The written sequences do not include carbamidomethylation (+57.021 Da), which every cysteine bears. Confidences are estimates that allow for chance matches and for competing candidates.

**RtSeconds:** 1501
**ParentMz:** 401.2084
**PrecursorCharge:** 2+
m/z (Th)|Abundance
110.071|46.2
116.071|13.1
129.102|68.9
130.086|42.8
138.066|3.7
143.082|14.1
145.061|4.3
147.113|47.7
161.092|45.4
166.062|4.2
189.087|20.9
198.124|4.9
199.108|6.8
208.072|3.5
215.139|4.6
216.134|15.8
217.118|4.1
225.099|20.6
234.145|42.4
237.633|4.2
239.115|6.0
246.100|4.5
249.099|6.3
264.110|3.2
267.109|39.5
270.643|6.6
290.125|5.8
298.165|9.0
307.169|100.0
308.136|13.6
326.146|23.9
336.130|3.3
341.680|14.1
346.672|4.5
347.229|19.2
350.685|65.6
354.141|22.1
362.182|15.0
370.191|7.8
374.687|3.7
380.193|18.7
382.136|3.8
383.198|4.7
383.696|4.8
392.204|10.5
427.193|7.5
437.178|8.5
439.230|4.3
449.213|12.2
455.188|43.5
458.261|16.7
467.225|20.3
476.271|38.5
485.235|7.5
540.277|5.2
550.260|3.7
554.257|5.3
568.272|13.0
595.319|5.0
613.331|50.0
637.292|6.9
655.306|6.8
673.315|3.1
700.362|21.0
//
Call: TSHEISK, 99%
Error: -0.7 ppm; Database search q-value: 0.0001; Protein: Pyruvate:ferredoxin oxidoreductase (nifJ, A0A857DFJ8); Species: Dehalobacter restrictus; Precursor neutral mass: 800.402 Da
Annotated peaks: 110.071: Imm-H; 129.102: y1-H2O+; 130.086: y1-NH3+; 147.113: y1+; 161.092: a2+; 189.087: b2+; 216.134: y2-H2O+; 217.118: y2-NH3+; 225.099: internal-SH; 234.145: y2+; 239.115: internal-HE-CO; 249.099: internal-HE-H2O; 267.109: internal-HE; 298.165: y5-H2O++; 307.169: y5++; 308.136: b3-H2O+; 326.146: b3+; 336.130: internal-SHE-H2O; 341.680: y6-H2O++; 347.229: y3+; 350.685: y6++; 354.141: internal-SHE; 362.182: internal-HEI-H2O; 380.193: internal-HEI; 392.204: precursor-H2O++; 427.193: a4+; 437.178: b4-H2O+; 455.188: b4+; 458.261: y4-H2O+; 467.225: internal-SHEI; 476.271: y4+; 540.277: a5+; 550.260: b5-H2O+; 568.272: b5+; 595.319: y5-H2O+; 613.331: y5+; 637.292: b6-H2O+; 655.306: b6+; 700.362: y6+

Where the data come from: Sample organism: Dehalobacter restrictus. Digestion was done with trypsin. Spectra were recorded on Orbitrap Exploris 480 using HCD fragmentation.